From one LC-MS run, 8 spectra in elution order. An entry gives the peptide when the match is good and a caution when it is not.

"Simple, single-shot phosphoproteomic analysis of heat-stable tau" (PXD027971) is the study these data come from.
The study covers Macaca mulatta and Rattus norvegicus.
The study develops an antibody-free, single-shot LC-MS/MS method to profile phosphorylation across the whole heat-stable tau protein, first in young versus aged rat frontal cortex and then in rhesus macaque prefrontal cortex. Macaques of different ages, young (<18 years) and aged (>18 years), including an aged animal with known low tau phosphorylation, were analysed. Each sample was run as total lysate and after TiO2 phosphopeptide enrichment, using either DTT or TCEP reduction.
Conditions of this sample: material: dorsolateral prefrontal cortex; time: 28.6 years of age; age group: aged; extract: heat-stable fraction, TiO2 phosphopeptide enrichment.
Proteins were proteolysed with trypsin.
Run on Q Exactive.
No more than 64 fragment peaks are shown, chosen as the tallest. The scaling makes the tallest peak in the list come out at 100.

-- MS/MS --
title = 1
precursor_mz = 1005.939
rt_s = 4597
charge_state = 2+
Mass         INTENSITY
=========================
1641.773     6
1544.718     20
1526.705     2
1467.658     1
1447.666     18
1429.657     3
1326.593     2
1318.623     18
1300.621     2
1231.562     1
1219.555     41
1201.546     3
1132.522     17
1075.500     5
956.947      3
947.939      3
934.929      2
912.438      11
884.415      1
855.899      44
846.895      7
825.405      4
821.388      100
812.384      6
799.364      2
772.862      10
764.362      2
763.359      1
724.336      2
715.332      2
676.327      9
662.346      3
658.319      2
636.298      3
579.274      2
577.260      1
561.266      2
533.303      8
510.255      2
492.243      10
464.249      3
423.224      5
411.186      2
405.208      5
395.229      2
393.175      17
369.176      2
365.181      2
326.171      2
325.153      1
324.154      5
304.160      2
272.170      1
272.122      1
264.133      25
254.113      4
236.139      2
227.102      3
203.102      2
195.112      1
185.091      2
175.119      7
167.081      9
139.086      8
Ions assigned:
- 175.119: y1
- 304.160: y2
- 405.208: y3
- 533.303: y4
- 662.346: y5
- 825.405: y6
- 912.438: y7
- 1075.500: y8
- 1132.522: y9
- 1219.555: y10
- 1318.623: y11
- 1447.666: y12
- 724.336: y12++
- 1544.718: y13
- 772.862: y13++
- 1641.773: y14
- 821.388: y14++
- 203.102: b2
- 1201.546: y10-H2O
- 1300.621: y11-H2O
- 1429.657: y12-H2O
- 715.332: y12-H2O++
- 1526.705: y13-H2O
- 812.384: y14-H2O++
- 855.899: y15-H3PO4++
- 185.091: b2-H2O
- 272.122: b3-H3PO4
- 369.176: b4-H3PO4
- 956.947: p-H3PO4++
- 195.112: int(PP)
- 227.102: int(PE)
- 324.154: int(PPE)
- 326.171: int(PEV)
- 423.224: int(PPEV)
- 510.255: int(PPEVS)
Potential peptides:
#1 TTS[+79.9663]PPEVSGYSYEKTER | 98%
PTMs: phosphorylation on S3

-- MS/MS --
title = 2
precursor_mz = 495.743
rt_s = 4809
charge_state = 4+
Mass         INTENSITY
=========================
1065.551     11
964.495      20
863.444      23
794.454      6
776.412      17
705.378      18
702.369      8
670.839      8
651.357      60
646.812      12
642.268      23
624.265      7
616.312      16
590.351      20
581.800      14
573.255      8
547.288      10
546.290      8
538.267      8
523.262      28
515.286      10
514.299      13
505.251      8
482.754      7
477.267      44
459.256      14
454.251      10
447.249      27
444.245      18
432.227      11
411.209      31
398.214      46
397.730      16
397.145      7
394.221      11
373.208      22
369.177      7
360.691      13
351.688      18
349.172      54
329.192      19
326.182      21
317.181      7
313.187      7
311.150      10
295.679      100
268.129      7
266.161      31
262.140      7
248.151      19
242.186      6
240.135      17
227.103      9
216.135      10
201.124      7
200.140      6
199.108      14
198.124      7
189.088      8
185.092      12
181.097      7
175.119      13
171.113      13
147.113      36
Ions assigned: no ion series assigned
Potential peptides: no reliable match

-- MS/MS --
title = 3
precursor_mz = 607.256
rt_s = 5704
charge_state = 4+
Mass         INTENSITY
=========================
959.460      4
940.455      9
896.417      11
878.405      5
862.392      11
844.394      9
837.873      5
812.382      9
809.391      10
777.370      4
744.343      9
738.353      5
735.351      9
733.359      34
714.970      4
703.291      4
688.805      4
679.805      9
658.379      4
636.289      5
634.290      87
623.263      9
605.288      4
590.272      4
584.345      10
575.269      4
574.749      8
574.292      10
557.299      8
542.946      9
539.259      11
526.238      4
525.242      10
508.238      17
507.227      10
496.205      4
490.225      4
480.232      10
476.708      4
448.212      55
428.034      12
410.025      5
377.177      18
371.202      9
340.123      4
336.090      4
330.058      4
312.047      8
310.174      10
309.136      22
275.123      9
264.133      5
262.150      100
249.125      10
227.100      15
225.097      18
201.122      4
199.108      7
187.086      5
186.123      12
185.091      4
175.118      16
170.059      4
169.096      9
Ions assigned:
- 371.202: y3
- 738.353: y6
- 809.391: y7
- 186.123: b2
- 525.242: b5
- 878.405: y8-H3PO4
- 508.238: y9-H3PO4++
- 623.263: y11-H3PO4++
- 679.805: y12-H3PO4++
- 837.873: y15-H3PO4++
- 169.096: b2-NH3
- 507.227: b5-H2O
- 476.708: b9-H2O++
Potential peptides:
#1 GKDSHETSQLDDHS[+79.9663]AETHSHK | 35%
#2 GKDSHETS[+79.9663]QLDDHSAETHSHK | 30%
#3 GKDSHET[+79.9663]SQLDDHSAETHSHK | 20%
#4 other | 15%
Same sequence; the site is what is uncertain.
Protein's organism: Macaca mulatta

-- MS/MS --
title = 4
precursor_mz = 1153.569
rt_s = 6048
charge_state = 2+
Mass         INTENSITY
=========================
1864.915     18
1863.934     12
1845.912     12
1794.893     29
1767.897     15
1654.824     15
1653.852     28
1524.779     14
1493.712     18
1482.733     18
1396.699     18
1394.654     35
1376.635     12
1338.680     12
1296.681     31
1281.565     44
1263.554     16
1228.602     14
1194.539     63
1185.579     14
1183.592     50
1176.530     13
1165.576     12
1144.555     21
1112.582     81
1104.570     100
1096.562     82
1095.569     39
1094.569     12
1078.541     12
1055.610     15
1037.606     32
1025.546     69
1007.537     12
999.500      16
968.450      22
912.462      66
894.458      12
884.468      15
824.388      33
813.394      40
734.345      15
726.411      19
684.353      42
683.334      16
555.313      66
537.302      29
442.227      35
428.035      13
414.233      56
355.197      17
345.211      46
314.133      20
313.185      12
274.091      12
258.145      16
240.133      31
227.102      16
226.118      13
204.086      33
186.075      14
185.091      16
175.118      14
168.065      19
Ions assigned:
- 345.211: y3
- 824.388: y7
- 968.450: y9
- 1194.539: y11
- 1281.565: y12
- 1394.654: y13
- 1493.712: y14
- 185.091: b2
- 314.133: b3
- 442.227: b4
- 555.313: b5
- 684.353: b6
- 813.394: b7
- 912.462: b8
- 1025.546: b9
- 1112.582: b10
- 1338.680: b12
- 1482.733: b14
- 1794.893: b17
- 414.233: y4-H3PO4
- 726.411: y7-H3PO4
- 999.500: y10-H3PO4
- 1096.562: y11-H3PO4
- 1176.530: y11-H2O
- 1183.592: y12-H3PO4
- 1263.554: y12-H2O
- 1296.681: y13-H3PO4
- 1376.635: y13-H2O
- 1524.779: y15-H3PO4
- 537.302: b5-H2O
- 894.458: b8-H2O
- 1007.537: b9-H2O
- 1094.569: b10-H2O
- 1095.569: b10-NH3
- 1863.934: b18-H3PO4
- 884.468: a8
- 1104.570: p-H3PO4++
- 1144.555: p-H2O++
- 227.102: int(PE)
- 240.133: int(EK-H2O)
- 258.145: int(EK)
- 313.185: int(PSK)
- 355.197: int(PEK)
Potential peptides:
#1 SPEKIEEVLSPEGSPSKS[+79.9663]PTK | 90%
PTMs: phosphorylation on S18

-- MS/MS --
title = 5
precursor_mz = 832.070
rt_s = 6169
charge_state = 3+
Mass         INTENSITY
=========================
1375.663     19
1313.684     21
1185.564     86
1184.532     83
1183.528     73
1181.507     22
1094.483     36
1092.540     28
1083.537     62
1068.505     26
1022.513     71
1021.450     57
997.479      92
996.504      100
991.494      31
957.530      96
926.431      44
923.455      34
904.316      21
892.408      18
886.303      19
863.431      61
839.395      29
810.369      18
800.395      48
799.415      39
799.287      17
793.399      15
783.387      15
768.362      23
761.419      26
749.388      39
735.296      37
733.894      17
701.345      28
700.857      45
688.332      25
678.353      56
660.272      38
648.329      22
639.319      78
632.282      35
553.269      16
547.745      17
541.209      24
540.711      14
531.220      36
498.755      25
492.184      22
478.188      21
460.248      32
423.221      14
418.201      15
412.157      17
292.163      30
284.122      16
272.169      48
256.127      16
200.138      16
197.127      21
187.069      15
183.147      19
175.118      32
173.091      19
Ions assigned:
- 175.118: y1
- 272.169: y2
- 460.248: y4
- 799.287: y7
- 1094.483: y10
- 547.745: y10++
- 1181.507: y11
- 200.138: b2
- 553.269: b5
- 810.369: b8
- 923.455: b9
- 1022.513: b10
- 1313.684: b12
- 700.857: b13++
- 749.388: b14++
- 1068.505: b20++
- 800.395: y8-H3PO4
- 996.504: y10-H3PO4
- 498.755: y10-H3PO4++
- 1083.537: y11-H3PO4
- 648.329: b12-H2O++
- 799.415: p-H3PO4+++
Potential peptides:
#1 AKTDHGAEIVYKSPVVS[+79.9663]GDTSPR | 90%
#2 AKTDHGAEIVYKSPVVSGDTS[+79.9663]PR | 10%
Same sequence; the site is what is uncertain.
PTMs: phosphorylation on S17

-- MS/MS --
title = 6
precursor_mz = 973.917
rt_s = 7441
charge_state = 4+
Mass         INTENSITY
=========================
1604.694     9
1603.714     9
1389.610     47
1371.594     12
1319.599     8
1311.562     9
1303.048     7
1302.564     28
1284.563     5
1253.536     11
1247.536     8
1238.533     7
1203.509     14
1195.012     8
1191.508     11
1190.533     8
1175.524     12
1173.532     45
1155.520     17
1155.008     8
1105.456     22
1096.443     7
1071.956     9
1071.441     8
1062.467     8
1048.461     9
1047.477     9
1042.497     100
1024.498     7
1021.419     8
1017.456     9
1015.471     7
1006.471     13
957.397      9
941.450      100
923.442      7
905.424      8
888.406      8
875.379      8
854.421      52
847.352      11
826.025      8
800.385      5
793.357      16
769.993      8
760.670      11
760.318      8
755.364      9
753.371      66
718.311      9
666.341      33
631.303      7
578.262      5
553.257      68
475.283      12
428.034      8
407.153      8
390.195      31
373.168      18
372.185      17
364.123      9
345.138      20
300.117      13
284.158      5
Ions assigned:
- 390.195: y3
- 553.257: y4
- 666.341: y5
- 753.371: y6
- 854.421: y7
- 941.450: y8
- 1042.497: y9
- 1173.532: y10
- 1389.610: y12
- 345.138: b4
- 1062.467: b10
- 1191.508: b11
- 1319.599: b12
- 1021.419: b18++
- 372.185: y3-H2O
- 373.168: y3-NH3
- 923.442: y8-H2O
- 1155.520: y10-H2O
- 578.262: y10-H2O++
- 1284.563: y11-H2O
- 1371.594: y12-H2O
- 1047.477: y19-H3PO4++
- 1238.533: y22-H3PO4++
- 1603.714: b15-H3PO4
- 1105.456: b20-H3PO4++
- 1203.509: b22-H3PO4++
- 1311.562: b24-H3PO4++
- 284.158: int(PVS)
- 364.123: int(VS[+79.9663]P)
- 407.153: int(YQD)
- 631.303: int(PFEEK)
Potential peptides:
#1 GAESPFEEKSEKQSS[+79.9663]PDQVS[+79.9663]PVSEMTSTSLYQDK | 75%
#2 GAESPFEEKSEKQS[+79.9663]SPDQVS[+79.9663]PVSEMTSTSLYQDK | 20%
Same sequence; the site is what is uncertain.

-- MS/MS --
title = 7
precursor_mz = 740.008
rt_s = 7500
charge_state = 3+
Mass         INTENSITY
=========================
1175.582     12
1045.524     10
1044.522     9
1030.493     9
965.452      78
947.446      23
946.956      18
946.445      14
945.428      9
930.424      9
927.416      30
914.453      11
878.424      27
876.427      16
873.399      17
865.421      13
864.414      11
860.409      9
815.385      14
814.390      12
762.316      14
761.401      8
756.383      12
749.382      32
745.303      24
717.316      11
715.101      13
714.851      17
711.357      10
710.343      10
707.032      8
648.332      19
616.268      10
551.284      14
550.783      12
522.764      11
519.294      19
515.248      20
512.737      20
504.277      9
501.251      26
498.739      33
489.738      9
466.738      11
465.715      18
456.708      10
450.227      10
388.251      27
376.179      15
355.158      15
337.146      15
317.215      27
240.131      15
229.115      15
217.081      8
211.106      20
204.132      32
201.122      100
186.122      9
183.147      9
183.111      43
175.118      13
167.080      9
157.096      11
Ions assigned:
- 204.132: y2
- 317.215: y3
- 388.251: y4
- 519.294: y5
- 648.332: y6
- 749.382: y7
- 878.424: y8
- 965.452: y9
- 1175.582: y11
- 745.303: y13++
- 229.115: b2
- 186.122: y2-H2O
- 860.409: y8-H2O
- 947.446: y9-H2O
- 946.445: y18-H3PO4++
- 211.106: b2-H2O
- 355.158: b4-H2O
- 711.357: b7-H2O
- 945.428: b9-H3PO4
- 201.122: a2
- 157.096: int(VG)
- 217.081: int(SE)
Potential peptides:
#1 EVGSLKDM[+15.9949]S[+79.9663]PLSETEMALGK | 75%
#2 EVGS[+79.9663]LKDM[+15.9949]SPLSETEMALGK | 20%
Same sequence; the site is what is uncertain.

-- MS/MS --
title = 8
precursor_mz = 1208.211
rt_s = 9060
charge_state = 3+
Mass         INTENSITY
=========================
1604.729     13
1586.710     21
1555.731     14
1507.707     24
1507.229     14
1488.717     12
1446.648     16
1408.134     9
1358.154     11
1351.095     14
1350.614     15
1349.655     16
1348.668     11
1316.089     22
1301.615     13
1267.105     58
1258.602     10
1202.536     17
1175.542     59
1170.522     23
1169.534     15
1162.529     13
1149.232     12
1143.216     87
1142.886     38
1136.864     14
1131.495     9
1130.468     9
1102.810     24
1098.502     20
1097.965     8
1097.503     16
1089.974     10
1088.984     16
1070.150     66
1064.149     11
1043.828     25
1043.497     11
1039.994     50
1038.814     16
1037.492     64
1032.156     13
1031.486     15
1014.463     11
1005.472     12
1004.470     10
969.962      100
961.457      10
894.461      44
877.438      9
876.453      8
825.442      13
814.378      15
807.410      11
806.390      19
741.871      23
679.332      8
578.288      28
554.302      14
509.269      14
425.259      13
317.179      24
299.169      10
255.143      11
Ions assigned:
- 425.259: y3
- 554.302: y4
- 814.378: y6
- 1014.463: y8
- 741.871: y12++
- 806.390: y13++
- 969.962: y16++
- 1088.984: y18++
- 1316.089: y22++
- 1102.810: y28+++
- 317.179: b3
- 825.442: b8
- 1446.648: b13
- 961.457: y16-NH3++
- 1004.470: y17-H3PO4++
- 1039.994: y18-H3PO4++
- 1097.503: y19-H3PO4++
- 1267.105: y22-H3PO4++
- 1604.729: y28-H3PO4++
- 299.169: b3-H2O
- 894.461: b9-H3PO4
- 1348.668: b13-H3PO4
- 1586.710: b15-H3PO4
- 1175.542: p-H3PO4+++
- 1202.536: p-NH3+++
- 509.269: int(PPSNL)
Potential peptides:
#1 SKTPPSNLS[+79.9663]PIEDAS[+79.9663]PTEELRQAAEMEELHR | 90%
PTMs: phosphorylation on S9 and phosphorylation on S15